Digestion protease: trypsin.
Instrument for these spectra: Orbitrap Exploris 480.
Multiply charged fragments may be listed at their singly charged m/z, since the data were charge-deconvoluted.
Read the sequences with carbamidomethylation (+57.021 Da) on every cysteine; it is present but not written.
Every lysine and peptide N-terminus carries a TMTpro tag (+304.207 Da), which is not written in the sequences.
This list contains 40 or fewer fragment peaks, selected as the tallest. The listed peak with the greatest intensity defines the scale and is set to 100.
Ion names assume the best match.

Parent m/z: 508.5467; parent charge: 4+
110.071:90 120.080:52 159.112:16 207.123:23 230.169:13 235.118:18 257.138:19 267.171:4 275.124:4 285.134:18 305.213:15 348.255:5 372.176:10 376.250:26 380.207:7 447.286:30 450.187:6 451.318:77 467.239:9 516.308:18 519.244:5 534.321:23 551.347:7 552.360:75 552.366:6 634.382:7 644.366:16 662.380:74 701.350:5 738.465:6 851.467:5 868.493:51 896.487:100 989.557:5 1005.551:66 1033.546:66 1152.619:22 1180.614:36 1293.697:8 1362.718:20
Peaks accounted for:
y1	451.318
y2	552.366
y4	738.465
b1	376.250
b2	447.286
b3	534.321
b4	662.380
b6	896.487
b7	1033.546
b8	1180.614
b9	1293.697
b3-H2O	516.308
b4-H2O	644.366
b10-H2O	1362.718
a1	348.255
a4	634.382
a6	868.493
a7	1005.551
a8	1152.619
int PH-CO	207.123
int PH	235.118
int HF-CO	257.138
int HH	275.124
int HF	285.134
int PHH	372.176
int PHHF	519.244
immonium H	110.071
immonium F	120.080
whole tag	305.213
Matches: {"AASQPHHFLSVTK": "99%"}
Modifications: only the fixed ones; Formula: C80[13C]14H149N21[15N]4O24; Calculated monoisotopic mass: 2030.1558 Da; Backbone bonds with an ion: 10 of 12; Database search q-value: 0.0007; Measured neutral mass: 2030.158 Da; Stretches of unproven order: P5-H6, S10-V11